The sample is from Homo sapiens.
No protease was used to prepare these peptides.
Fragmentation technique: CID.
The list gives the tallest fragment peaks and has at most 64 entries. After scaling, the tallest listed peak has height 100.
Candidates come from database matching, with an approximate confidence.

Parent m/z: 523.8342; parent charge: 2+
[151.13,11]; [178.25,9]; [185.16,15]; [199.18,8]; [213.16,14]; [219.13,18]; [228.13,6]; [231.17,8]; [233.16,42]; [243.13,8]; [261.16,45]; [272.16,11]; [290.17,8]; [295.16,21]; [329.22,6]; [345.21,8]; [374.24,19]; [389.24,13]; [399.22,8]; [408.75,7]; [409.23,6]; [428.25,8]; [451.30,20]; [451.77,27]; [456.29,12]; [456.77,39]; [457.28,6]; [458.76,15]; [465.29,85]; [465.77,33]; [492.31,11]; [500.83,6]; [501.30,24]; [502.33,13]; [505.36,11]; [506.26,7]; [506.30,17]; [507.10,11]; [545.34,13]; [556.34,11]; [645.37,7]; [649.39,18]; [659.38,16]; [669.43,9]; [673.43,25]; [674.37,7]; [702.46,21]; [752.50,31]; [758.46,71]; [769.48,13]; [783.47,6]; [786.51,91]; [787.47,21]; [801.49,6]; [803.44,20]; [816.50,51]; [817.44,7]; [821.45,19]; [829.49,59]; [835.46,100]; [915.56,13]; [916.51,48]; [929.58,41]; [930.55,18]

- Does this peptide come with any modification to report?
  No modification to report.

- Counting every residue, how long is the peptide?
  It contains 9 residues.

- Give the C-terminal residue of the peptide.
  It is valine (V).

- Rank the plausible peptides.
  FLIKSINLV
Confidence: almost certain
Alternative assignments: n/a

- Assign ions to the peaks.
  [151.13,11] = n/a; [178.25,9] = n/a; [185.16,15] = n/a; [199.18,8] = n/a; [213.16,14] = n/a; [219.13,18] = n/a; [228.13,6] = n/a; [231.17,8] = y2; [233.16,42] = a2; [243.13,8] = n/a; [261.16,45] = b2; [272.16,11] = n/a; [290.17,8] = n/a; [295.16,21] = n/a; [329.22,6] = n/a; [345.21,8] = y3; [374.24,19] = b3; [389.24,13] = n/a; [399.22,8] = n/a; [408.75,7] = b7^2; [409.23,6] = n/a; [428.25,8] = internal SINL; [451.30,20] = n/a; [451.77,27] = n/a; [456.29,12] = b8-H2O^2; [456.77,39] = n/a; [457.28,6] = n/a; [458.76,15] = n/a; [465.29,85] = b8^2; [465.77,33] = n/a; [492.31,11] = n/a; [500.83,6] = n/a; [501.30,24] = n/a; [502.33,13] = n/a; [505.36,11] = n/a; [506.26,7] = n/a; [506.30,17] = n/a; [507.10,11] = n/a; [545.34,13] = n/a; [556.34,11] = n/a; [645.37,7] = n/a; [649.39,18] = n/a; [659.38,16] = n/a; [669.43,9] = n/a; [673.43,25] = y6; [674.37,7] = n/a; [702.46,21] = b6; [752.50,31] = n/a; [758.46,71] = n/a; [769.48,13] = y7-NH3; [783.47,6] = n/a; [786.51,91] = y7; [787.47,21] = n/a; [801.49,6] = n/a; [803.44,20] = n/a; [816.50,51] = b7; [817.44,7] = n/a; [821.45,19] = n/a; [829.49,59] = n/a; [835.46,100] = n/a; [915.56,13] = n/a; [916.51,48] = n/a; [929.58,41] = b8; [930.55,18] = n/a
Likely also present: VLGEFLKEI, charge 2, m/z 524.31; its peaks: 213.16 = b2, 389.24 = y3, 399.22 = b4, 649.39 = y5, 659.38 = b6, 787.47 = b7, 835.46 = y7, 916.51 = b8